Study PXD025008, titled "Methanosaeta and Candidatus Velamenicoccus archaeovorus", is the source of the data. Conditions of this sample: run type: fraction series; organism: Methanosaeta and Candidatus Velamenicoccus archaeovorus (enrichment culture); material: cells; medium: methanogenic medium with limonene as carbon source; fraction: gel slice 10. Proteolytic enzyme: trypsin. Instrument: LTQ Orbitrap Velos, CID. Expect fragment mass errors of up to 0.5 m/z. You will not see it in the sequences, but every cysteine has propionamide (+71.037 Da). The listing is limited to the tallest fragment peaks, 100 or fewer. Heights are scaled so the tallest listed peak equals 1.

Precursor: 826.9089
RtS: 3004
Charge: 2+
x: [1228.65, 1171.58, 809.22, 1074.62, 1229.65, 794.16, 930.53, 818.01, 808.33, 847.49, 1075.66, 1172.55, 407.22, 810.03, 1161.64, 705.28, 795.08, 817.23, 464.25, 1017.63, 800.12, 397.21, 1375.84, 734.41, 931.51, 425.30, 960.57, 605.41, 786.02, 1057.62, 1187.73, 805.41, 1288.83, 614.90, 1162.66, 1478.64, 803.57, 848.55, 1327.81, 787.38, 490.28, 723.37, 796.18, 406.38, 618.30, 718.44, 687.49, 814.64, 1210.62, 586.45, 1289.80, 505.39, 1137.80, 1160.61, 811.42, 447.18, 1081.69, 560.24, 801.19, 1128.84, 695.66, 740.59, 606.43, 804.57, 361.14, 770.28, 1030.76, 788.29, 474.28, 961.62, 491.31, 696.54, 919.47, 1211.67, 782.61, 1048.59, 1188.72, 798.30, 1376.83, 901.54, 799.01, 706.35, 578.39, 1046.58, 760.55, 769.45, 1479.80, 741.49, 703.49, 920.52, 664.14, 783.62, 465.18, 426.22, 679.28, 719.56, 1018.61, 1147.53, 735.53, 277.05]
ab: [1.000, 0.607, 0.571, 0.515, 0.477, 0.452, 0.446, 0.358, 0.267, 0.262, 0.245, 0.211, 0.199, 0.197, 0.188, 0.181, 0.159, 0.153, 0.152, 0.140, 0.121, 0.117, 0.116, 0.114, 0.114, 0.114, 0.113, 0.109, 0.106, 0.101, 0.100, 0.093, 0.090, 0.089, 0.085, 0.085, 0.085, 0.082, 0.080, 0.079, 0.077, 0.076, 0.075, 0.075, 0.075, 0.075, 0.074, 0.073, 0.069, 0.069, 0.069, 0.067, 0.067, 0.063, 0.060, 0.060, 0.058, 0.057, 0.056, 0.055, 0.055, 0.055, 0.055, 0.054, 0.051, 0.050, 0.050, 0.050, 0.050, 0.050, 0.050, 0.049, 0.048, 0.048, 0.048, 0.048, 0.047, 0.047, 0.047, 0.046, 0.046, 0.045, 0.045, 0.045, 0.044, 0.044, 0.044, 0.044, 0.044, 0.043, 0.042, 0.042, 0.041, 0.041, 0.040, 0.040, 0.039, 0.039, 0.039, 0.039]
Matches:
1. GPGGGVGPGSPVEMLADR [very strong]
Mods: none
Molecular formula: C69H113N21O24S
Monoisotopic mass: 1651.7988 Da
Error: +2.7 ppm
Order not fixed by the main ion series: G1-G5, P11-V12, A16-D17
Peak assignments: 361.14 is y(3), 474.28 is y(4), 605.41 is y(5), 734.41 is y(6), 930.53 is y(8), 1017.63 is y(9), 1074.62 is y(10), 1171.58 is y(11), 586.45 is y(11)^2, 1228.65 is y(12), 614.90 is y(12)^2, 1327.81 is y(13), 425.30 is b(6), 723.37 is b(10), 919.47 is b(12), 1048.59 is b(13), 1478.64 is b(17), 1057.62 is y(10)-NH3, 1210.62 is y(12)-H2O, 407.22 is b(6)-H2O, 464.25 is b(7)-H2O, 618.30 is b(9)-H2O, 901.54 is b(12)-H2O, 1161.64 is b(14)-H2O, 397.21 is a(6), 818.01 is precursor-H2O^2, 426.22 is b(6) M+1, 465.18 is b(7)-H2O M+1, 606.43 is y(5) M+1, 735.53 is y(6) M+1, 931.51 is y(8) M+1, 1018.61 is y(9) M+1, 1075.66 is y(10) M+1, 1162.66 is b(14)-H2O M+1, 1172.55 is y(11) M+1, 1229.65 is y(12) M+1, 1479.80 is b(17) M+1